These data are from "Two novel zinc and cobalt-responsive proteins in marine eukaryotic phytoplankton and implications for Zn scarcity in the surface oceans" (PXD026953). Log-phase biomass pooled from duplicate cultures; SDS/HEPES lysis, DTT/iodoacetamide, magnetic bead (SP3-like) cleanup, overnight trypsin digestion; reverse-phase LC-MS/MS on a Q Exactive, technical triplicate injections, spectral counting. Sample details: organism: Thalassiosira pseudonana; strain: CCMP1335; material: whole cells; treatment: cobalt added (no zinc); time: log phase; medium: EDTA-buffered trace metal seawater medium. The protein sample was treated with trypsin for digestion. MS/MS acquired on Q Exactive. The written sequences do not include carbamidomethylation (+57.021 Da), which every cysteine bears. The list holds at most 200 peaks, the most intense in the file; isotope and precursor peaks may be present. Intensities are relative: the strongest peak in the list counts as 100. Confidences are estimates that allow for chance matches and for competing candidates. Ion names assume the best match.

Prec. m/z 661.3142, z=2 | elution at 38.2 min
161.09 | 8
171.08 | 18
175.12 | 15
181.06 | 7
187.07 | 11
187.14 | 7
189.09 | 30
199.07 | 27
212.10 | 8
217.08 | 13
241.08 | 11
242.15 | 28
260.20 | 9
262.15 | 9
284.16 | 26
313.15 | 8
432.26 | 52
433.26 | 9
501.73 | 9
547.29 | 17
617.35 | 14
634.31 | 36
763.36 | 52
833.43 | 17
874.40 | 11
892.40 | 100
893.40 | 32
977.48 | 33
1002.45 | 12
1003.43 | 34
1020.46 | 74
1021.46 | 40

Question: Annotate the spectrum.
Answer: y1 (175.12); y4 (432.26); y5 (547.29); y6 (634.31); y7 (763.36); y8 (892.40); y9 (1020.46); b2 (189.09); y8-H2O (874.40); y9-H2O (1002.45); y9-NH3 (1003.43); y9-H2O(2+) (501.73); b2-H2O (171.08); b3-H2O (284.16); a2 (161.09); int. ES-H2O (199.07); int. ES (217.08); int. IQ (242.15); y4 M+1 (433.26); y8 M+1 (893.40); y9 M+1 (1021.46)

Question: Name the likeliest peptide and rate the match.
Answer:
1. STIQEESDGSLR - 0.99

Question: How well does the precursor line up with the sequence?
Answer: Computed m/z 661.3151, giving -1.4 ppm error.

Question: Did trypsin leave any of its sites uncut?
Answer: No missed sites.